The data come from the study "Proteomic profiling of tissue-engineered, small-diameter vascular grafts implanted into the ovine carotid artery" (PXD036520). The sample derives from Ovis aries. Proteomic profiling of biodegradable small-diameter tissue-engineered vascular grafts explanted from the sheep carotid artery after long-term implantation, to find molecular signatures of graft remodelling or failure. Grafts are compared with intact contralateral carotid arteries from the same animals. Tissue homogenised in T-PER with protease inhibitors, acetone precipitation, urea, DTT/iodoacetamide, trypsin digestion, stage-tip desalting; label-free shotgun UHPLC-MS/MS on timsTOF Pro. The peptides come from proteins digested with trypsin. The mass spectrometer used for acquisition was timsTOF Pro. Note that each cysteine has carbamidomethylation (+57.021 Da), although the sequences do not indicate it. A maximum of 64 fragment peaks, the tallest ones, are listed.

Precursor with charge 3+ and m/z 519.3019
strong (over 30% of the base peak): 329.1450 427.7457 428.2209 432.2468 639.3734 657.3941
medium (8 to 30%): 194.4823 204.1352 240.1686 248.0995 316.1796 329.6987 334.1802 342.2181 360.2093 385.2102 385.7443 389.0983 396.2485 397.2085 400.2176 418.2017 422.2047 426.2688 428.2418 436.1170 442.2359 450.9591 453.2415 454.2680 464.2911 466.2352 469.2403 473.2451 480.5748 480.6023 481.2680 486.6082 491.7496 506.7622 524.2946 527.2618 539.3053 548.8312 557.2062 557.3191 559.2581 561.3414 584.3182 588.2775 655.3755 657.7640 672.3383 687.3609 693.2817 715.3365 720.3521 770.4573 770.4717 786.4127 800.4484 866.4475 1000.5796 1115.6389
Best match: VKGGVDVMLPKVEGK
ID confidence: almost certain, 99%
PTMs: none
Chemical formula: C69H122N18O20S
Calculated mass: 1554.8803 Da
Error: +2.3 ppm
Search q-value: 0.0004
Residues whose order the peaks leave open: V1-G4, V5-D6, P10-K11, V12-E13, G14-K15
Matched peaks: 657.3941 (y6), 329.1450 (int GGVD), 432.2468 (y4), 639.3734 (y6-18), 770.4717 (y7), 204.1352 (y2), 1000.5796 (y9), 454.2680 (int PKVE), 342.2181 (b4), 655.3755 (b7), 786.4127 (b8), 385.7443 (y7^2)